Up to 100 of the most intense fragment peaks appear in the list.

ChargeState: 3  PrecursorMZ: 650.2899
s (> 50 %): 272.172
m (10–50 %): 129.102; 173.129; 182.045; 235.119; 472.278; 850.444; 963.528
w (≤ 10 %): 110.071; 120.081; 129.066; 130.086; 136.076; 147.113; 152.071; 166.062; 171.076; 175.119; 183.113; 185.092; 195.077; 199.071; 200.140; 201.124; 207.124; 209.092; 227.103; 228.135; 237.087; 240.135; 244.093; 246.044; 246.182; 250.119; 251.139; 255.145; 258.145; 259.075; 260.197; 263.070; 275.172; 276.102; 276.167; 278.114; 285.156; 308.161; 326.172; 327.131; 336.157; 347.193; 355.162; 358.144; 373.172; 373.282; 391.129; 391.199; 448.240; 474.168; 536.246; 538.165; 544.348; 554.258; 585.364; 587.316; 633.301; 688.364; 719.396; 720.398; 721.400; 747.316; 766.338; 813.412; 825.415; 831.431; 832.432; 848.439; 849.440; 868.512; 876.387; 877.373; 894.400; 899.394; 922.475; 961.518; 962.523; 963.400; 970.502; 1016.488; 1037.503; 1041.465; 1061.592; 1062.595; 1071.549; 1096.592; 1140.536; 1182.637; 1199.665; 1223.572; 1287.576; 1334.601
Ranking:
#1 DM(ox)QM(ox)VFQDPHTSLDPR: high
Modifications: oxidation on M2 and oxidation on M4
Precursor error: +1.2 ppm
Explained intensity: 33%
Neutral mass: 1947.848 Da
Residues the ladder does not order: D1-M2, V5-Q7, S12-D14
Assigned peaks:
| m/z | ion |
|---|---|
| 110.071 | imm. H |
| 120.081 | imm. F |
| 175.119 | y1 |
| 199.071 | b2-CH4SO |
| 255.145 | y2-NH3 |
| 263.070 | b2 |
| 272.172 | y2 |
| 285.156 | y5-H2O^2 |
| 326.172 | int(LDP) |
| 327.131 | b3-CH4SO |
| 391.129 | b3 |
| 474.168 | b4-CH4SO |
| 538.165 | b4 |
| 587.316 | y5 |
| 688.364 | y6 |
| 825.415 | y7 |
| 922.475 | y8 |
| 963.400 | b8-CH4SO |
| 1037.503 | y9 |

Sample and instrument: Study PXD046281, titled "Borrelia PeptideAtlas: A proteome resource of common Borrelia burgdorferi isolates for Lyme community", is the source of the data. Sample species: Borreliella burgdorferi. Experimental condition: run type: fraction series; strain: B31-5A4; extract: total proteome, high pH reversed-phase fractionation; fraction: fraction 12.